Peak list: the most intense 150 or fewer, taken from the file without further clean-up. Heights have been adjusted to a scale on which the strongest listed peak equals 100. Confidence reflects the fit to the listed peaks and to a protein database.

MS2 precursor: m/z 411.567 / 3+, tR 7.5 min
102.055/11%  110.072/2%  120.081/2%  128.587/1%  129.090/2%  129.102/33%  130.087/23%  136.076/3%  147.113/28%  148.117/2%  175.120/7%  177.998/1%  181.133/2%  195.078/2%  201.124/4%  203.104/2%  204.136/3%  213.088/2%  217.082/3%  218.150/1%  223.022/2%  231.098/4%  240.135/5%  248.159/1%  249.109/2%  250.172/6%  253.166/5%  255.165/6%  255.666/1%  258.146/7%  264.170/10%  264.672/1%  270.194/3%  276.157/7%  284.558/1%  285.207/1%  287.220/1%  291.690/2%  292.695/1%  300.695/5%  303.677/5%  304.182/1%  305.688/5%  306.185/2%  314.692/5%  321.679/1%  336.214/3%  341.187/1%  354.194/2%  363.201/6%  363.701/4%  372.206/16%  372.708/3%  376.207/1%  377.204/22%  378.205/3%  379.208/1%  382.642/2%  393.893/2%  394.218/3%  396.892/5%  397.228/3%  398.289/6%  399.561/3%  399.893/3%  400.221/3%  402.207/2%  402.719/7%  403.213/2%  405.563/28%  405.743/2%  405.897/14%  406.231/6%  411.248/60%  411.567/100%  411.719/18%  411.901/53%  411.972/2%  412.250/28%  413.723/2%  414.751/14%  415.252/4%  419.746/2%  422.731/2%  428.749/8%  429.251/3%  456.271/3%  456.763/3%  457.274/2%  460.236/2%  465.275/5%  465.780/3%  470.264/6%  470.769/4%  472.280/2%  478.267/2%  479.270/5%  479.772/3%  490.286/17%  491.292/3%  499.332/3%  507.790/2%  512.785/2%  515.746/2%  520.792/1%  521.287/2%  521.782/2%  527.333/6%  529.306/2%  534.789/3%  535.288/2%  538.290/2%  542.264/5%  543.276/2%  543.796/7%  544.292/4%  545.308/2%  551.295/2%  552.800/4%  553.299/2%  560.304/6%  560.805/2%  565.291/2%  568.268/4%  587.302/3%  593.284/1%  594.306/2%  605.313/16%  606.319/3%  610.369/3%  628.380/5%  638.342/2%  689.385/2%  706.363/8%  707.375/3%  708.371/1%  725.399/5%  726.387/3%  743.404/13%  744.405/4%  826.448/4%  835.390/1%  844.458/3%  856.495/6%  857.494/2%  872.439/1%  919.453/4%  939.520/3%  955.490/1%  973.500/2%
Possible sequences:
- IRKETDLTEK (prob. 99%)
Mods: none | Molecular formula: C52H93N15O19 | Monoisotopic mass: 1231.6772 Da | Bond coverage: 9 of 9 | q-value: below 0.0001 | Neutral mass: 1231.679 Da | Residues whose order the peaks leave open: none
Peak identities:
- 147.113: y1
- 276.157: y2
- 377.204: y3
- 490.286: y4
- 605.313: y5
- 706.363: y6
- 560.304: y9^2+
- 270.194: b2
- 398.289: b3
- 527.333: b4
- 264.170: b4^2+
- 628.380: b5
- 314.692: b5^2+
- 743.404: b6
- 372.206: b6^2+
- 856.495: b7
- 428.749: b7^2+
- 479.270: b8^2+
- 543.796: b9^2+
- 129.102: y1-18
- 130.087: y1-17
- 258.146: y2-18
- 472.280: y4-18
- 587.302: y5-18
- 551.295: y9-18^2+
- 253.166: b2-17
- 255.165: b4-18^2+
- 610.369: b5-18
- 305.688: b5-18^2+
- 306.185: b5-17^2+
- 725.399: b6-18
- 726.387: b6-17
- 363.201: b6-18^2+
- 419.746: b7-18^2+
- 939.520: b8-18
- 470.264: b8-18^2+
- 534.789: b9-18^2+
- 405.563: parent-18^3+
- 411.567: parent^3+
- 203.104: internal ET-28
- 213.088: internal ET-18
- 217.082: internal TD
- 231.098: internal ET
- 285.207: internal RK
- 102.055: E immonium
- 148.117: y1 isotope
- 255.666: b4-18^2+ isotope
- 264.672: b4^2+ isotope
- 363.701: b6-18^2+ isotope
- 372.708: b6^2+ isotope
- 378.205: y3 isotope
- 379.208: y3 2nd isotope
- 405.897: parent-18^3+ isotope
- 406.231: parent-18^3+ 2nd isotope
- 411.901: parent^3+ isotope
- 429.251: b7^2+ isotope
- 470.769: b8-18^2+ isotope
- 479.772: b8^2+ isotope
- 491.292: y4 isotope
- 535.288: b9-18^2+ isotope
- 560.805: y9^2+ isotope
- 606.319: y5 isotope
- 744.405: b6 isotope
- 857.494: b7 isotope

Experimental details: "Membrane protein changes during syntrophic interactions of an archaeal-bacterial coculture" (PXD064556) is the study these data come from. The study's record names Nitratidesulfovibrio vulgaris str. Hildenborough and Methanococcus maripaludis S2. Conditions of this sample: treatment: monoculture; material: whole cells; medium: CCMA medium, anaerobic, 37 °C; time: stationary phase. Proteins were cut into peptides with trypsin. Fragment spectra were generated by HCD and measured on Orbitrap Exploris 480.